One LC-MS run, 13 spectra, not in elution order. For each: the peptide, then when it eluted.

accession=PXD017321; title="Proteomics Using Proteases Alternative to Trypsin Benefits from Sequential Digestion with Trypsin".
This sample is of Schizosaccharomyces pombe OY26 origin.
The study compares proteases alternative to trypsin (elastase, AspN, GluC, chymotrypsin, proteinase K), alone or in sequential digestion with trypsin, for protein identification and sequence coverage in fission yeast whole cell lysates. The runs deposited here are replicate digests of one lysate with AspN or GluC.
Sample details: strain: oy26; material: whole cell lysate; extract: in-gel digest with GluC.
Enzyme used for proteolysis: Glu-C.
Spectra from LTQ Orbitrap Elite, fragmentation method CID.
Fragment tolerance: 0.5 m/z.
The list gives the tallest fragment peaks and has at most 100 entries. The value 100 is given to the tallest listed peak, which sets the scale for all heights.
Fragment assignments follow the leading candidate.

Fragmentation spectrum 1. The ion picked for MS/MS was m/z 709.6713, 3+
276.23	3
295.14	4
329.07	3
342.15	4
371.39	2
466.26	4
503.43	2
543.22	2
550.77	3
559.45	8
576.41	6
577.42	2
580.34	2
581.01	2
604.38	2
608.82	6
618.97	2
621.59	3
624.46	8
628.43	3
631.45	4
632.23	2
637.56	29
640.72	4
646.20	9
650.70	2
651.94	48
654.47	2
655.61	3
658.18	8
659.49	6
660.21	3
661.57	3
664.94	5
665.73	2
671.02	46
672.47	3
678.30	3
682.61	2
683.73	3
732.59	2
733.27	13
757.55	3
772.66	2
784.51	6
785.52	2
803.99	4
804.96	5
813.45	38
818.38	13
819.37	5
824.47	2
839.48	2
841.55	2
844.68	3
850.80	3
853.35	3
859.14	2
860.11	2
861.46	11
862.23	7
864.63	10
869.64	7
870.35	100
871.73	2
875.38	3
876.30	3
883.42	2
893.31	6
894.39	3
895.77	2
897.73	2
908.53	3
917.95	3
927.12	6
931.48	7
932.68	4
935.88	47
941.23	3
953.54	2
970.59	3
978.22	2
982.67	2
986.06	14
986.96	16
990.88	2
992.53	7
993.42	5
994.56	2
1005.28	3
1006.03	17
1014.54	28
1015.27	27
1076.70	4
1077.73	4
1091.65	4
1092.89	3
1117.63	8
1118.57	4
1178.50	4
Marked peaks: y2 276.23 | y5 576.41 | y7 818.38 | y8 931.48 | y9 1117.63 | y9(2+) 559.45 | y12(2+) 733.27 | y14(2+) 870.35 | y15(2+) 935.88 | y16(2+) 986.06 | y17(2+) 1014.54 | b6-NH3 or b11-H2O(2+) 646.20 | y5 13C 577.42 | y7 13C 819.37 | y8 13C 932.68 | y9 13C 1118.57
Likeliest peptide: VGTMNC[Carbamidomethyl]FTVWINKNGEKE (very high, 99%)
RT: 84.7 min

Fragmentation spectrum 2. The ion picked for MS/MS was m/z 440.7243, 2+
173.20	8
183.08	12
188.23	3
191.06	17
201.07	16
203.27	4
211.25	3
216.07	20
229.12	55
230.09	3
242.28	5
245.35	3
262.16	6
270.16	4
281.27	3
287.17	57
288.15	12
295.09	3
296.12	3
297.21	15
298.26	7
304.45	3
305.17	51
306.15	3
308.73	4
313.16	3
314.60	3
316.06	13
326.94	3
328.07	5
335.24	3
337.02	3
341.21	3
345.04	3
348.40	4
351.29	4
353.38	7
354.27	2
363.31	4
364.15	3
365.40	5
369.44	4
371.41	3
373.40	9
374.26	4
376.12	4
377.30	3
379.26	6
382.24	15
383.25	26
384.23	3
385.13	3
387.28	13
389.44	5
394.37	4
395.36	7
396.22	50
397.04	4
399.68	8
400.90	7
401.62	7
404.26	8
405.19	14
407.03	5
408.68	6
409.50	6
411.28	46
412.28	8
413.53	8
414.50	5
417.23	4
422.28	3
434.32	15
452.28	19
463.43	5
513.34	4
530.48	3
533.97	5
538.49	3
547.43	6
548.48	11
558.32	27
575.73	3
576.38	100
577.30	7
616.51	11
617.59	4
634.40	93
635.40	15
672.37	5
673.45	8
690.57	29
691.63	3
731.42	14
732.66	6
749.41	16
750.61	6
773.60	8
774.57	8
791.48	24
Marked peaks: y2 191.06 | y3 305.17 | y4 452.28 | b2 229.12 | b3 316.06 | b5 576.38 | b7 791.48 | y2-H2O 173.20 | y3-H2O 287.17 | y7-H2O 749.41 | b4-H2O 411.28 | b5-H2O 558.32 | b6-H2O 672.37 | b6-NH3 673.45 | a2 201.07 | b4-H2O 13C 412.28 | b5 13C 577.30
Likeliest peptide: LDSLFNTA (very high, 99%)
RT: 95.8 min

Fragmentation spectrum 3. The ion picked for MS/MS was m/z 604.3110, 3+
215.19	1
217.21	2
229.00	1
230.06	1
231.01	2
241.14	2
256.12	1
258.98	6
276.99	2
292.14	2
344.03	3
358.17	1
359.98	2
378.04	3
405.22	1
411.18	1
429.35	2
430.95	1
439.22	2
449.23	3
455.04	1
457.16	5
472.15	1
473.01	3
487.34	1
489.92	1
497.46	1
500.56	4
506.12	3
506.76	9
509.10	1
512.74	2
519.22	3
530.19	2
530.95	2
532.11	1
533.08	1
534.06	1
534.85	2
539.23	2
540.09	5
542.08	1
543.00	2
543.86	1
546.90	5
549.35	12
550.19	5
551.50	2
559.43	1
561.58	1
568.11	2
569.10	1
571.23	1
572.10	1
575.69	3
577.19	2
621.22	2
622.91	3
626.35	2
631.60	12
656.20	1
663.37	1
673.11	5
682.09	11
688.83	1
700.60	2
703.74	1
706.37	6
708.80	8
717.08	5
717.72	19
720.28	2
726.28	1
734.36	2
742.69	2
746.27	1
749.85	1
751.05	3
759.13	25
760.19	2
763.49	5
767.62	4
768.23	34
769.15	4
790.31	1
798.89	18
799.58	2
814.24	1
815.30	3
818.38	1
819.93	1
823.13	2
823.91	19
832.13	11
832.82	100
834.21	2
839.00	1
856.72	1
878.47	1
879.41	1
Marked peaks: y2 276.99 | y3 378.04 | y4 449.23 | b4 519.22 | b11(2+) 631.60 | b12(2+) 682.09 | b13(2+) 717.72 | b14(2+) 768.23 | b15(2+) 832.82 | b14-H2O(2+) 759.13 | b13-H2O(2+) or b13-NH3(2+) 708.80
Likeliest peptide: YKINNSKTQLATATEE (very high, 99%)
RT: 52.2 min

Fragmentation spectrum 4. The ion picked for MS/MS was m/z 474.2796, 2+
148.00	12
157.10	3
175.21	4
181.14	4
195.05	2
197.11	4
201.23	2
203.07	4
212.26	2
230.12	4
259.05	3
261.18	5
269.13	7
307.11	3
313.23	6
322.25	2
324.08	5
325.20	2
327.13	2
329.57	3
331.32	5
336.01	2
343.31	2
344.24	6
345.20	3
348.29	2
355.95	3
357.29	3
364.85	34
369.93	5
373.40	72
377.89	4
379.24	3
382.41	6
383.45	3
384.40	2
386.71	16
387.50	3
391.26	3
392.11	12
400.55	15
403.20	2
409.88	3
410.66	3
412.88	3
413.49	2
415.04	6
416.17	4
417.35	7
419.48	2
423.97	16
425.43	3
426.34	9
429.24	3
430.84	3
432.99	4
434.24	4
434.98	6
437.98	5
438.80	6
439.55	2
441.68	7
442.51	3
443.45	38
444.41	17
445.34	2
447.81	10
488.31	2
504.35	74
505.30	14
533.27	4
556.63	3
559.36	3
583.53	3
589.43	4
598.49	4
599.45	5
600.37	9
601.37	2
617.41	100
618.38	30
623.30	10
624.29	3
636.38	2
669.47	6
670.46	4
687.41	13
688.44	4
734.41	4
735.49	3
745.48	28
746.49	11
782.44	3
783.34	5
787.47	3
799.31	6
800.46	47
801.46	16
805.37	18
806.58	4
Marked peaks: y1 148.00 | y2 261.18 | y3 417.35 | y4 504.35 | y5 617.41 | y6 745.48 | y6(2+) 373.40 | y7(2+) 423.97 | b2 203.07 | b3 331.32 | b6 687.41 | b7 800.46 | y5-NH3 600.37 | b3-H2O 313.23 | b4-H2O 426.34 | b6-H2O 669.47 | a2 175.21 | y4 13C 505.30 | y5-NH3 13C 601.37 | y5 13C 618.38 | b6 13C 688.44 | y6 13C 746.49 | b7 13C 801.46
Likeliest peptide: TTKISRLE (very high, 99%)
RT: 36.9 min

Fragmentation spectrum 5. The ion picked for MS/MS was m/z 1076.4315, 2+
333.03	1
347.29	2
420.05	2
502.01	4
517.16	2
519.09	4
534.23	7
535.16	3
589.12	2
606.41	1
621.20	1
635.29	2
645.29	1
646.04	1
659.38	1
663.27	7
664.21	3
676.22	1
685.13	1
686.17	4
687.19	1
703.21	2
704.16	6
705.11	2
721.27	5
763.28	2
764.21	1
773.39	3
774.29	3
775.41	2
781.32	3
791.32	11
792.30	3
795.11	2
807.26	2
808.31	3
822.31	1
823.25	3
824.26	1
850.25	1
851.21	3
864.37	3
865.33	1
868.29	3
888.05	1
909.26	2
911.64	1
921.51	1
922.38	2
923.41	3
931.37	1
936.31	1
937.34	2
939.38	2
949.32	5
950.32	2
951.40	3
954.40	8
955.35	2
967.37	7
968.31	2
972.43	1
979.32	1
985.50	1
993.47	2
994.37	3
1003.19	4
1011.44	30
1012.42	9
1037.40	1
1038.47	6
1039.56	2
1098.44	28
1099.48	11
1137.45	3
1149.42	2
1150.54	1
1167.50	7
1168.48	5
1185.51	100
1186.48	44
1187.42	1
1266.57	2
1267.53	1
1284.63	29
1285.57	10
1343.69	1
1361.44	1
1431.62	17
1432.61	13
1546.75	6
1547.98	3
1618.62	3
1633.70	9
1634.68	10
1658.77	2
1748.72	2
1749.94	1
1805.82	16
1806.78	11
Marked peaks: y4 534.23 | y5 663.27 | y6 791.32 | y7 954.40 | y8 1011.44 | y9 1098.44 | y10 1185.51 | y11 1284.63 | y12 1431.62 | y13 1546.75 | y14 1633.70 | y16 1805.82 | b4 519.09 | b6 721.27 | b7 868.29 | b8 967.37 | b14 1618.62 | y4-NH3 517.16 | y6-H2O 773.39 | y8-H2O 993.47 | y8-NH3 994.37 | y10-H2O 1167.50 | y14-H2O(2+) 808.31 | b5-NH3 589.12 | b6-H2O 703.21 | b6-NH3 704.16 | b8-H2O 949.32 | a8 939.38 | y4 13C 535.16 | y5 13C 664.21 | b6-NH3 13C 705.11 | y6 13C 792.30 | y7 13C 955.35 | b8 13C 968.31 | y8 13C 1012.42 | y9 13C 1099.48 | y10 13C 1186.48 | y11 13C 1285.57 | y12 13C 1432.61 | y14 13C 1634.68 | y16 13C 1806.78
Likeliest peptide: WC[Carbamidomethyl]GDSDFVSSGYQERTEE (very high, 99%)
RT: 79.2 min

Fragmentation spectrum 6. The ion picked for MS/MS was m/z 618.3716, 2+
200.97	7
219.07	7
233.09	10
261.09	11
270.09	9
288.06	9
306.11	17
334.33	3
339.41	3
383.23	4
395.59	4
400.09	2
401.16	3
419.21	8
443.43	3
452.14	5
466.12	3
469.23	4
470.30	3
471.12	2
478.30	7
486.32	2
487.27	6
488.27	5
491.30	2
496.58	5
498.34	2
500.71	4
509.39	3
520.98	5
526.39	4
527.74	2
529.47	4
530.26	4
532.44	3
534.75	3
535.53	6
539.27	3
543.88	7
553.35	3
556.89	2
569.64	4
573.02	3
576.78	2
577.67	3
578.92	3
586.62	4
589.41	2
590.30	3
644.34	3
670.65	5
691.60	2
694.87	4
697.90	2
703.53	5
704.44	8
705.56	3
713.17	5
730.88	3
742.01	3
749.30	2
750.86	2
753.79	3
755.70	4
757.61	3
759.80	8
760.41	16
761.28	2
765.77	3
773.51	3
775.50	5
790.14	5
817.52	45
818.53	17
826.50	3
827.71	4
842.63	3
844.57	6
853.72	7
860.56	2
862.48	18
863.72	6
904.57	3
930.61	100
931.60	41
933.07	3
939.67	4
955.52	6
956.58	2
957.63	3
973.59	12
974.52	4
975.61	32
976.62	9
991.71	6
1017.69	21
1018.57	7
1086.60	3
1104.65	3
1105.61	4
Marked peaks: y2 219.07 | y3 306.11 | y4 419.21 | y7 775.50 | y8 862.48 | y9 975.61 | b2 261.09 | b6 704.44 | b7 817.52 | b8 930.61 | b9 1017.69 | y3-H2O 288.06 | y8-H2O 844.57 | y9-H2O 957.63 | y10-NH3 1105.61 | b10-H2O 1086.60 | a2 233.09 | b6 13C 705.56 | b7 13C 818.53 | b8 13C 931.60 | y9 13C 976.62 | b9 13C 1018.57
Likeliest peptide: LFISRSIISSL (very high, 99%)
RT: 103.2 min

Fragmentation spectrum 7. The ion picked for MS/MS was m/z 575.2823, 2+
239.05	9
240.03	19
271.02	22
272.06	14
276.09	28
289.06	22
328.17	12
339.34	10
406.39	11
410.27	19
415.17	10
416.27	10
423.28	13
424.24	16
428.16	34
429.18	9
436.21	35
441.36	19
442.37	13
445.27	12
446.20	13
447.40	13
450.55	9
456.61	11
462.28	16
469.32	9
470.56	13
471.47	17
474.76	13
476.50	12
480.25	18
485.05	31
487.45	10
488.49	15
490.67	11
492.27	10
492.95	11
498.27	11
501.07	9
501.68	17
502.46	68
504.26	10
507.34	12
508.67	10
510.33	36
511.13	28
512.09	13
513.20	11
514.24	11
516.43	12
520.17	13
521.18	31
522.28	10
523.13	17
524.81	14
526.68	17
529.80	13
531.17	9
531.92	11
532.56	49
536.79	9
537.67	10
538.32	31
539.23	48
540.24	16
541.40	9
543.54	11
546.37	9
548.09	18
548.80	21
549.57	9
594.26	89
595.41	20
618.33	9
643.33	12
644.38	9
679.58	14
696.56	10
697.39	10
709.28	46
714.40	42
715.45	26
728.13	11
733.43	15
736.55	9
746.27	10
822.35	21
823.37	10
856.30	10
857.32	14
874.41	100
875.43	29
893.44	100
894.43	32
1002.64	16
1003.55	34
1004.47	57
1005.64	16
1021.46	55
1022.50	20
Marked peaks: y2 276.09 | y3 436.21 | y4 507.34 | y5 594.26 | y6 709.28 | y7 822.35 | y8 893.44 | y9 1021.46 | b3 328.17 | b4 441.36 | b6 643.33 | b7 714.40 | b8 874.41 | b4-H2O 423.28 | b4-NH3 424.24 | b5-H2O 538.32 | b7-NH3 697.39 | y5 13C 595.41 | b7 13C 715.45 | y7 13C 823.37 | y8 13C 894.43 | y9 13C 1022.50
Likeliest peptide: KQALDSAC[Carbamidomethyl]KE (very high, 99%)
RT: 30.8 min

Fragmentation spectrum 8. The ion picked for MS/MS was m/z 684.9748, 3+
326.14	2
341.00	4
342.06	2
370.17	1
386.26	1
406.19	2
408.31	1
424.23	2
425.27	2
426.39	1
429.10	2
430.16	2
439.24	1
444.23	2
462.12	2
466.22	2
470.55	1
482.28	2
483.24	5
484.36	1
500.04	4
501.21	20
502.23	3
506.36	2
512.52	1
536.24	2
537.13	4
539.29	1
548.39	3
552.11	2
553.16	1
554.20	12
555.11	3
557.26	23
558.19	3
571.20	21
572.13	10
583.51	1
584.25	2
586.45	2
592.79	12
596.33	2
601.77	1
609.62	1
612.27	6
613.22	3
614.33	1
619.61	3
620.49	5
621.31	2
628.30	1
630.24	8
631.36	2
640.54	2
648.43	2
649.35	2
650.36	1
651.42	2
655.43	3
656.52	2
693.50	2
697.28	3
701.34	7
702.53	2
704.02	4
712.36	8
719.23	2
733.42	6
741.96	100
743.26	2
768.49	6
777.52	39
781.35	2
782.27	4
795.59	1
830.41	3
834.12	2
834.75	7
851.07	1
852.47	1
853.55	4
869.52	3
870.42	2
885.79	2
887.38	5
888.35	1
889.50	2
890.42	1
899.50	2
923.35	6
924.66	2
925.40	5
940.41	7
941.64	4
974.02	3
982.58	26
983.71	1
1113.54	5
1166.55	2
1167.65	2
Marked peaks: y5 501.21 | y6 630.24 | y7 701.34 | y8 830.41 | y9 887.38 | y9(2+) 444.23 | y11 1113.54 | y11(2+) 557.26 | y12(2+) 592.79 | y15(2+) 741.96 | y16(2+) 777.52 | b6 571.20 | b10 940.41 | b15(2+) 712.36 | b18(2+) 889.50 | b20(2+) 982.58 | b6-NH3 554.20 | b10-NH3 923.35 | y5 13C 502.23 | b6-NH3 13C 555.11 | b6 13C 572.13 | y6 13C 631.36 | y7 13C 702.53 | y9 13C 888.35
Likeliest peptide: GAQENAPSNAPEGEAEPKADA (very high, 99%)
RT: 50.9 min

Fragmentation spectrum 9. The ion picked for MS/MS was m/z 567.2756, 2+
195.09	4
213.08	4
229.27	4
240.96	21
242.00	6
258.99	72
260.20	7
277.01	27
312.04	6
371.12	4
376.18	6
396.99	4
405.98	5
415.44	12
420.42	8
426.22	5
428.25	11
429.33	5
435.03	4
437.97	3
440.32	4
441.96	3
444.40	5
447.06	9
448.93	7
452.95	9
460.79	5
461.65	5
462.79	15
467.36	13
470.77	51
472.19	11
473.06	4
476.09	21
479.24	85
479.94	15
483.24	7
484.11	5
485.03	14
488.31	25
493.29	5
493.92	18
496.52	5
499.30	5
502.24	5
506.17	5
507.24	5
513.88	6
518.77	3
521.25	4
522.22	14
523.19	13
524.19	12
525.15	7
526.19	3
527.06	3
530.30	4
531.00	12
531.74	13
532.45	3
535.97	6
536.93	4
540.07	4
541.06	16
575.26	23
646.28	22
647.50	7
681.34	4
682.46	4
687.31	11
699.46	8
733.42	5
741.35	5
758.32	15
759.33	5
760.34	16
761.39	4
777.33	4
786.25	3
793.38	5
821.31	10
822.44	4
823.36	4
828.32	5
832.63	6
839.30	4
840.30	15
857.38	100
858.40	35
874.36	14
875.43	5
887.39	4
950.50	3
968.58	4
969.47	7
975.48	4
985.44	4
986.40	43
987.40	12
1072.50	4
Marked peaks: y2 277.01 | y3 376.18 | y4 447.06 | y5 575.26 | y6 646.28 | y7 760.34 | y8 874.36 | y9 975.48 | y10(2+) 531.74 | b7 687.31 | b8 758.32 | b9 857.38 | b10 986.40 | b10(2+) 493.92 | y2-H2O 258.99 | y9-H2O(2+) 479.24 | b8-NH3 741.35 | b9-H2O 839.30 | b9-NH3 840.30 | b10-NH3 969.47 | y9(2+) or b5 488.31 | b8 13C 759.33 | y7 13C 761.39 | b9 13C 858.40 | y8 13C 875.43 | b10 13C 987.40
Likeliest peptide: ASTNNAKAVEE (very high, 99%)
RT: 32.7 min

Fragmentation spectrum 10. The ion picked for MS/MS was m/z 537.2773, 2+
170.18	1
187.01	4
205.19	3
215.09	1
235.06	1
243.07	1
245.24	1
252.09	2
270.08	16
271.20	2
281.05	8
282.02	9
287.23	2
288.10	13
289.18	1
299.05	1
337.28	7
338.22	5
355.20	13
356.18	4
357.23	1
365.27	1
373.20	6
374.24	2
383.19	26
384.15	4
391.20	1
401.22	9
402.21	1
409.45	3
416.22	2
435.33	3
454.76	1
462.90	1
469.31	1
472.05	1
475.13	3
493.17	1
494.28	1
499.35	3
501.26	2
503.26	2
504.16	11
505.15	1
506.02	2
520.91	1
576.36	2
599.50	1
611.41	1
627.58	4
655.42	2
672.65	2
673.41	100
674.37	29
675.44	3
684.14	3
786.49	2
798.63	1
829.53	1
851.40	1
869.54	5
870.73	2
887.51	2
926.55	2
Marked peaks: y2 205.19 | y5 475.13 | y7 673.41 | y7(2+) 337.28 | y8 786.49 | b3 288.10 | b4 401.22 | b3-H2O 270.08 | b4-H2O 383.19 | b7-H2O(2+) 355.20 | a4 373.20 | b4 13C 402.21 | y7 13C 674.37
Likeliest peptide: GETIPTKAAGE (very high, 99%)
RT: 47.7 min

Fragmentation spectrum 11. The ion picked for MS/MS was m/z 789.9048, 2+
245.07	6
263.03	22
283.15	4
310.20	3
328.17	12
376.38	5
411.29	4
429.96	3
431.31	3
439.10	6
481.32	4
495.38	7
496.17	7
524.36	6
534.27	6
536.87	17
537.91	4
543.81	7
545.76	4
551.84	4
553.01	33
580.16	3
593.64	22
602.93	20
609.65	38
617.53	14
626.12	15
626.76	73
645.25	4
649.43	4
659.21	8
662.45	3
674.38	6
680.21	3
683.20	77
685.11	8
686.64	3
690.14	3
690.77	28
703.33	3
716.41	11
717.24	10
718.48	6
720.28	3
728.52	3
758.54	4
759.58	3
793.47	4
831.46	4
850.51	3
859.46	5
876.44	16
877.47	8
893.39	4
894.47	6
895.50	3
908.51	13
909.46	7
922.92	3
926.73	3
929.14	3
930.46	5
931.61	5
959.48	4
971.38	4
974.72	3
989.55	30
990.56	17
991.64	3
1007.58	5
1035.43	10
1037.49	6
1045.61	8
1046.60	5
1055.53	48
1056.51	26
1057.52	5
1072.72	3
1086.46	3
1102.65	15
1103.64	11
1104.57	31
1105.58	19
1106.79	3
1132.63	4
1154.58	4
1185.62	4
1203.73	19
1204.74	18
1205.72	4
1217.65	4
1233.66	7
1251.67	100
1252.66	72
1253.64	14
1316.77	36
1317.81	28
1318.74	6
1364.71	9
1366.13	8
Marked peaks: y2 263.03 | y5 534.27 | y6 649.43 | y7 720.28 | y10 1055.53 | y11 1154.58 | y12 1251.67 | y12(2+) 626.76 | y13 1364.71 | y13(2+) 683.20 | b3 328.17 | b5 524.36 | b7 758.54 | b8 859.46 | b10 1045.61 | b11 1132.63 | b12 1203.73 | b13 1316.77 | b13(2+) 659.21 | b14(2+) 716.41 | y10-H2O 1037.49 | y12-H2O 1233.66 | y12-H2O(2+) 617.53 | b3-H2O 310.20 | b12-H2O 1185.62 | b10 13C 1046.60 | y10 13C 1056.51 | y12 13C 1252.66 | b13 13C 1317.81
Likeliest peptide: TLLPVPHTADSAIDE (very high, 99%)
RT: 88.0 min

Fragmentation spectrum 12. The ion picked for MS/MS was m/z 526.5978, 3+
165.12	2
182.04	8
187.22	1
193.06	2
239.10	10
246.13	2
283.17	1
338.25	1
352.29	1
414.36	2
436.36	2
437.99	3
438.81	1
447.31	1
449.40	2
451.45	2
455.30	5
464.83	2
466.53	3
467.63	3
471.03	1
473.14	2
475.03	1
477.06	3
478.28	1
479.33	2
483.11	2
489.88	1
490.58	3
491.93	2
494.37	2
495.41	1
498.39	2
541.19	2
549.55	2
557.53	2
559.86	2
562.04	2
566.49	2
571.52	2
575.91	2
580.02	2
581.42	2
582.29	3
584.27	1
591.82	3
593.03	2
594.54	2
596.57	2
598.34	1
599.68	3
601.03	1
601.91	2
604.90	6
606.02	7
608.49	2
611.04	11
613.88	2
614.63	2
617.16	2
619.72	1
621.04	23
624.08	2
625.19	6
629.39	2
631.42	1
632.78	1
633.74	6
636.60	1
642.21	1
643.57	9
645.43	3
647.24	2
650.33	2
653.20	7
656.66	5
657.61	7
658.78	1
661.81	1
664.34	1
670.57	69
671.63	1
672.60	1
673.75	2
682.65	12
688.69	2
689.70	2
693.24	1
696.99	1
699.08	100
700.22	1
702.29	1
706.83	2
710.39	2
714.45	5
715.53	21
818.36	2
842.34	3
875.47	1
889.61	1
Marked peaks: y1 182.04 | y5 645.43 | b11(2+) 621.04 | b13(2+) 699.08 | y2 or b2 239.10 | y12(2+) or b12(2+) 670.57
Likeliest peptide: THIVAKPGEFC[Carbamidomethyl]VGY (high, 95%)
RT: 71.8 min

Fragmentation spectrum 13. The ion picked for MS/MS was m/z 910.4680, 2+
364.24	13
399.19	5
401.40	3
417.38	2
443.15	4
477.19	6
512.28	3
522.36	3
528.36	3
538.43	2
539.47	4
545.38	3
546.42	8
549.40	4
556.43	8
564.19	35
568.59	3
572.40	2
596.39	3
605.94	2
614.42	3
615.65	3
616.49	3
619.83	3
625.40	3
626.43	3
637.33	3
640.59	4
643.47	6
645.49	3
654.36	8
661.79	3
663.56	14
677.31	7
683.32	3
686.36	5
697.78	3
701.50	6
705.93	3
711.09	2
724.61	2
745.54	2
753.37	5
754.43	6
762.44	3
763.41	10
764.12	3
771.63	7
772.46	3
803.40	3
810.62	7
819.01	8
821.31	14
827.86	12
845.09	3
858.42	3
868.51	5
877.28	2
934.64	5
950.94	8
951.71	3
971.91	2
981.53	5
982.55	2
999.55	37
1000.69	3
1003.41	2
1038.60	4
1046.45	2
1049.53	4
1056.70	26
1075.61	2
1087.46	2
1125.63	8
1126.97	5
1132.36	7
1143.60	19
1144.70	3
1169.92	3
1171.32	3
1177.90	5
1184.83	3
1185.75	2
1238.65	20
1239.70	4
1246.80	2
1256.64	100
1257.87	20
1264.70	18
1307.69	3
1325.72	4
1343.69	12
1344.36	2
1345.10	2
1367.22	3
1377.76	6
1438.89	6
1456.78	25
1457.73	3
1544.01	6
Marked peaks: y3 364.24 | y4 477.19 | y5 564.19 | y6 677.31 | y8 821.31 | y10 1049.53 | y12 1264.70 | y13 1377.76 | b4 443.15 | b5 556.43 | b6 643.47 | b9 999.55 | b10 1056.70 | b11 1143.60 | b12 1256.64 | b13 1343.69 | b14 1456.78 | y5-H2O 546.42 | y8-H2O 803.40 | b5-H2O 538.43 | b6-H2O 625.40 | b6-NH3 626.43 | b7-NH3 754.43 | b8-H2O 868.51 | b9-H2O 981.53 | b10-H2O 1038.60 | b11-H2O 1125.63 | b12-H2O 1238.65 | b13-H2O 1325.72 | b13-H2O(2+) 663.56 | b14-H2O 1438.89 | b15-H2O(2+) 763.41 | a5 528.36 | b9 13C 1000.69 | b11 13C 1144.70 | b14 13C 1457.73
Likeliest peptide: SLNQLSKDLGSISLSEE (very high, 99%)
RT: 98.8 min